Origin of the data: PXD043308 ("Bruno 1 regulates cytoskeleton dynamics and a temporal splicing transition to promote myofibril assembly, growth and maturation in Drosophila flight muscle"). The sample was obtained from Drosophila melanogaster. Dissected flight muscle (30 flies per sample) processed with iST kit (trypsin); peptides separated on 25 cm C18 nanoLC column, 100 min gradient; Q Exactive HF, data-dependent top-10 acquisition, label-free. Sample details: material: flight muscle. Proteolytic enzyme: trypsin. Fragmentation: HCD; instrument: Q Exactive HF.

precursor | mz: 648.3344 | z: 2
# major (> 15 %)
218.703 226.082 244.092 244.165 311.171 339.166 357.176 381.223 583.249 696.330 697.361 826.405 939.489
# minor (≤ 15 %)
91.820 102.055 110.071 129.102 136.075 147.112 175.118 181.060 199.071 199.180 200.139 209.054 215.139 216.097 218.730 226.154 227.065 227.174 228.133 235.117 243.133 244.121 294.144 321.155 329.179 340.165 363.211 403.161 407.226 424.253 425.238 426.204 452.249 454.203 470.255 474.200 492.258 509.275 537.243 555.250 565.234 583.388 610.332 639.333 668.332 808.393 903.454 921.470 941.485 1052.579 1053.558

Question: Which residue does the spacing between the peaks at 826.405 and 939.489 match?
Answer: Observed 113.084, residue mass 113.084, matched to leucine or isoleucine (L/I).

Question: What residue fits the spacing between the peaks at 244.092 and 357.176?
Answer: gap=113.084; residue=leucine or isoleucine (L/I); residue mass=113.084

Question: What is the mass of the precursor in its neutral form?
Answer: That works out to 1294.654 Da: (m/z − 1.00728) × 2.

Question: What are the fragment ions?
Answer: 102.06 [a1] | 110.07 [immonium H] | 129.10 [y1-H2O] | 147.11 [y1] | 199.18 [internal II-CO] | 200.14 [internal NI-CO] | 215.14 [internal IE-CO] | 216.10 [a2] | 226.08 [b2-H2O] | 226.15 [y2-H2O] | 227.07 [b2-NH3] | 227.17 [internal II] | 228.13 [internal NI] | 235.12 [internal HP] | 243.13 [internal IE] | 244.09 [b2] | 244.17 [y2] | 329.18 [a3] | 339.17 [b3-H2O] | 357.18 [b3] | 363.21 [y3-H2O] | 381.22 [y3] | 452.25 [b4-H2O] | 454.20 [internal STQH] | 470.26 [b4] | 492.26 [y4-NH3] | 509.28 [y4] | 610.33 [y5] | 639.33 [precursor-H2O++] | 668.33 [b6-H2O] | 697.36 [y6] | 808.39 [y7-H2O] | 826.41 [y7] | 921.47 [y8-H2O] | 939.49 [y8] | 1052.58 [y9]

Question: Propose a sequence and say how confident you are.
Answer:
  ENIIESTQHPK: 0.99

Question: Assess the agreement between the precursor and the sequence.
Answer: Calculation gives m/z 648.3331, hence an error of +1.9 ppm.

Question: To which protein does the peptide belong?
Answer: Titin (sls, Q9I7U4), residues 2988 to 2998.

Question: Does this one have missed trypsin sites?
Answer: Zero missed sites.